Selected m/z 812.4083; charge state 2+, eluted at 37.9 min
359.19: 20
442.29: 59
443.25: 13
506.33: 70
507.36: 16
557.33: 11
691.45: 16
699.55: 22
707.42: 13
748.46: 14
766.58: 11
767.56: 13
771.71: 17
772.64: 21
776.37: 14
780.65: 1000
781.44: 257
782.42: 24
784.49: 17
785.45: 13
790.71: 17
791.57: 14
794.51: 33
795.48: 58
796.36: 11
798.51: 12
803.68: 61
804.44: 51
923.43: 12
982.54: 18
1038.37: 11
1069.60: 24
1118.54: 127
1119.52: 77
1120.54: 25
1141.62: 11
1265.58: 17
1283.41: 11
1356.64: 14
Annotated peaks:
b10	1118.54
b10 isotope	1119.52
y4	506.33
prec-H2O^2	803.68
y4 isotope	507.36
Putative IDs:
1) LRAC[Carbamidomethyl]GLNFADLM[Oxidation]AR: tentative, 60%
2) something unlisted: tentative, 40%

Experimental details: The sample: run type: standard; material: synthetic tryptic peptide pool. Spectra were recorded on Orbitrap Fusion ETD using CID fragmentation. Expect fragment mass errors of up to 0.5 m/z. Material: synthetic peptides.